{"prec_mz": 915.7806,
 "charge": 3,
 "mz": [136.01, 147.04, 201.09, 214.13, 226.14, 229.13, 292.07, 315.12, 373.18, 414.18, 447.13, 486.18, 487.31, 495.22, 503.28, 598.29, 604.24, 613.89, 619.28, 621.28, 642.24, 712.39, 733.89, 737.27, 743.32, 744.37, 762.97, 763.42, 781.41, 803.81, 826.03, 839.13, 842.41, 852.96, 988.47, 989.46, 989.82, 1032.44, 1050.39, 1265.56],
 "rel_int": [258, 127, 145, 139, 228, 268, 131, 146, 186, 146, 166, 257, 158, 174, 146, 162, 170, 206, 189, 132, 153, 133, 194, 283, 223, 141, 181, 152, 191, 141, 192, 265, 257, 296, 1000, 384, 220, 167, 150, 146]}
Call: QISYEVGGESYQSSEIPQFIQEVK - strong, 90%
Theoretical neutral mass: 2744.3181 Da
Share of listed intensity explained: 40%
Bonds covered: 6 of 23
Protein match: Exoribonuclease II (Tery_3730, Q10Y88)
Taxon: Trichodesmium erythraeum
Observed mass: 2744.320 Da
Order taken from the database: Q1-E5, V6-S10, Y11-I16, P17-Q18, F19-I20, Q21-V23
Peak identities:
136.01: imm Y
147.04: y1
214.13: a2
229.13: y2-NH3
486.18: y4-NH3
503.28: y4
604.24: b5-NH3
621.28: b5
763.42: y6
988.47: y8
989.46: y8 iso1
1032.44: b10-H2O
1050.39: b10

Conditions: The specimen is from Trichodesmium erythraeum IMS101. Sample details: strain: IMS101. The protein sample was treated with trypsin for digestion. These spectra were measured on Orbitrap Fusion. Fragment m/z values are accurate only to about 0.5.